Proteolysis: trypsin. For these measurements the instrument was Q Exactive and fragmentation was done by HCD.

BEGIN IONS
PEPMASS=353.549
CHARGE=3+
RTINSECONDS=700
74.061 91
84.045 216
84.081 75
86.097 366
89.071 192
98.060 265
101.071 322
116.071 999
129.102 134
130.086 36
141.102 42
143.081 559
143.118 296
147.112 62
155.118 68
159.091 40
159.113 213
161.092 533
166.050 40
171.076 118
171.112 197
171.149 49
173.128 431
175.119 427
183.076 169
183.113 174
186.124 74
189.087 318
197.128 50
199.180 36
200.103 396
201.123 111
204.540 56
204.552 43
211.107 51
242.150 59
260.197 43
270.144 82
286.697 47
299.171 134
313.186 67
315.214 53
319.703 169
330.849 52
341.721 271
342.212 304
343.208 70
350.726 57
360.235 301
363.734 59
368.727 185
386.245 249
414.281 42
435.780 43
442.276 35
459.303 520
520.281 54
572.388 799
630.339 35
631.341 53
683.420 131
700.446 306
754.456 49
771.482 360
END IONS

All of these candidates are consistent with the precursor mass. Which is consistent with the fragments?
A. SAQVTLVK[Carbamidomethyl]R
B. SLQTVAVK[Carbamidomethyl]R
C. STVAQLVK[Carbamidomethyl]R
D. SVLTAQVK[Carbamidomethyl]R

C

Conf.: fairly high, 90%
Peak assignments: y4 572.388 | a2 161.092 | y3 459.303 | int TV-CO 173.128 | y1 175.119 | int AQ 200.103 | immonium L/I 86.097 | y6 771.482 | immonium Q 101.071 | b2 189.087 | y5 700.446 | y5-NH3(2+) 342.212 | y2 360.235 | int VA-CO 143.118 | y6(2+) 386.245 | immonium Q-NH3 84.045 | int VA 171.112 | int TV-H2O 183.113 | int VAQ 299.171 | y5-NH3 683.420 | b2-H2O 171.076 | int TV 201.123 | immonium T 74.061 | b3-H2O 270.144 | y2-NH3 343.208 | int AQL 313.186 | int QL 242.150 | y5(2+) 350.726 | y6-NH3 754.456 | y4(2+) 286.697 | y7(2+) 435.780 | y3-NH3 442.276